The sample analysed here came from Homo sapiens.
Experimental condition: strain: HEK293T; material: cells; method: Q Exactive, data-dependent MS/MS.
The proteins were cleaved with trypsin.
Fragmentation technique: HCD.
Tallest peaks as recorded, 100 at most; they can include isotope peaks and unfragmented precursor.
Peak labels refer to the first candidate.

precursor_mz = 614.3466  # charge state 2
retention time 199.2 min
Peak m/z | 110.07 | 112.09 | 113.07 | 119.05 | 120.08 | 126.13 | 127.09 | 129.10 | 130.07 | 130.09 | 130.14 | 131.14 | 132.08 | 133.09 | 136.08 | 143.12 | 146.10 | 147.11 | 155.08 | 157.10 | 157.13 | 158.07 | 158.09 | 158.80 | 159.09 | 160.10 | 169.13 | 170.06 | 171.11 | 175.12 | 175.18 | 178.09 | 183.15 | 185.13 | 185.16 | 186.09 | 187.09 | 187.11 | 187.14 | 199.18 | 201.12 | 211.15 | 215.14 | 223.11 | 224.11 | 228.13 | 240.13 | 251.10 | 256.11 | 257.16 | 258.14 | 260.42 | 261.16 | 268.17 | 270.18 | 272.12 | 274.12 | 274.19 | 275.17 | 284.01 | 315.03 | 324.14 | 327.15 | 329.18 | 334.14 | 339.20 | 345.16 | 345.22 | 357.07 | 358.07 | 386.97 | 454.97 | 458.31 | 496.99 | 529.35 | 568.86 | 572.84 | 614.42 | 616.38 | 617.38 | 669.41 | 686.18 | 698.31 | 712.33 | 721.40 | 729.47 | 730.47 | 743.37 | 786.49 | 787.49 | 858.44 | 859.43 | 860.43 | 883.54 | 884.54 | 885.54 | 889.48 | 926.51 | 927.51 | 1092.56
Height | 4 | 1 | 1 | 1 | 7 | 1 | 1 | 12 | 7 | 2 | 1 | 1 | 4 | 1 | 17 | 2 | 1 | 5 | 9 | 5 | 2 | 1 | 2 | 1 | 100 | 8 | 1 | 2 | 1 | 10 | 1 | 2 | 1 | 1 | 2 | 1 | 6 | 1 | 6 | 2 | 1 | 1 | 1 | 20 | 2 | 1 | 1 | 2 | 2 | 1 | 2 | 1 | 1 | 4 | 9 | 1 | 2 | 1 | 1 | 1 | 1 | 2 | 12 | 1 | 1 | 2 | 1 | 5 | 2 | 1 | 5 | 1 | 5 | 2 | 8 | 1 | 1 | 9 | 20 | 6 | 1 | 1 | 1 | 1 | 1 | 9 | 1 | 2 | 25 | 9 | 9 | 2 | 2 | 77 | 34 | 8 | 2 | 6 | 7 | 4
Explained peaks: Imm-W = 159.09, y9 = 883.54, y9 13C = 884.54, y8 = 786.49, y6 = 616.38, b3-18 = 327.15, y1 = 175.12, int PG = 155.08, y8 13C = 787.49, y7 = 729.47, y9 13C2 = 885.54, Imm-W 13C = 160.10, y5 = 529.35, y6 13C = 617.38, y4 = 458.31, y3 = 345.22, int PGL = 268.17, int GLS = 258.14, int SW = 274.12, int SW-18 = 256.11, int AL-28 = 157.13, y1-17 = 158.09, int GL-28 = 143.12, y7 13C = 730.47, int GLSA = 329.18, y2-17 = 257.16, int GL = 171.11, b3 = 345.16, int LS = 201.12, y2 = 274.19, int AL = 185.13, int GLS-18 = 240.13, int PG-28 = 127.09, Imm-R-17 = 112.09
Plausible peptides:
1) ASWPGLSALAVR (near certain)
PTMs: none
Formula: C56H90N16O15
Bonds covered: 9 of 11
From protein: Zinc finger BED domain-containing protein 4 (ZBED4, O75132)
Position in protein: 1109-1120
Taxon: Homo sapiens